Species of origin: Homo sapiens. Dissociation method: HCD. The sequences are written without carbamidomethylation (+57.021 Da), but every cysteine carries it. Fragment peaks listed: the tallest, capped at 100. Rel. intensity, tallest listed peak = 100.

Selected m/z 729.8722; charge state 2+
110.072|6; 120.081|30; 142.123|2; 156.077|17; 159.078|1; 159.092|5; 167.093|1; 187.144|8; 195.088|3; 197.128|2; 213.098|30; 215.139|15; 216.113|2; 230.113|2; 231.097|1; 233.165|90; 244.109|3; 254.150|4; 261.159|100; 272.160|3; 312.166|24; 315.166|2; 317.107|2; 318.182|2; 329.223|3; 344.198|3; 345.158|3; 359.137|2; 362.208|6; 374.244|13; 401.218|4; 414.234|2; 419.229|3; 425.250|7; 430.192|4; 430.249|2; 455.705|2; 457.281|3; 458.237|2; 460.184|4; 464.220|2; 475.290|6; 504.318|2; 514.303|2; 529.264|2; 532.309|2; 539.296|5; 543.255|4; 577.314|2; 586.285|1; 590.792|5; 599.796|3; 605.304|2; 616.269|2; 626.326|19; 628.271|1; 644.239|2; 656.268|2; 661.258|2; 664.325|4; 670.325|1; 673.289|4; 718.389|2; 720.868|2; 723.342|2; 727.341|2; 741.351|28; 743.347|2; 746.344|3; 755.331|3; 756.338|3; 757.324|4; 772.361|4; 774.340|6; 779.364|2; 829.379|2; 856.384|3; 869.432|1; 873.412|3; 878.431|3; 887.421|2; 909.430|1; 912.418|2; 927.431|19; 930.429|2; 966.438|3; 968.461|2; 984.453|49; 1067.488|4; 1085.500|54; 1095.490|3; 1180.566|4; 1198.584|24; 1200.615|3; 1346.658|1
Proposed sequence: LFLTGWDSNIVGH, high
Formula: C68H99N17O19
Intensity explained: 87%
Bonds covered: 11 of 12
Order taken from the database: L1-F2
Ion assignments: b2 261.159; a2 233.165; y10 1085.500; y9 984.453; imm. F 120.081; y2 213.098; y7 741.351; y3 312.166; y11 1198.584; y6 626.326; y8 927.431; y1 156.077; internal-LT 215.139; b3 374.244; internal-LT-CO 187.144; y4 425.250; internal-FLT 362.208; imm. H 110.072; b4 475.290; imm. W 159.092; y11-H2O++ 590.792; y5 539.296; y10-H2O 1067.488; y10++ 543.255; internal-DSNI 430.192; internal-LTG-H2O 254.150; y11-H2O 1180.566; internal-TGWD 460.184; y12-H2O++ 664.325; internal-FLTG 419.229; y11++ 599.796; internal-FLT-H2O 344.198; internal-GW 244.109; y2-H2O 195.088; internal-LTG 272.160; y9-H2O 966.438; b4-H2O 457.281; internal-TGW 345.158; y8-NH3++ 455.705; internal-SNI 315.166; precursor-H2O++ 720.868; y7-H2O 723.342; b5 532.309; a5 504.318; internal-DSN 317.107; internal-LT-H2O 197.128; internal-LTGW 458.237; internal-GW-CO 216.113; internal-SNIV 414.234; b6 718.389; b5-H2O 514.303; internal-GWD 359.137; y8++ 464.220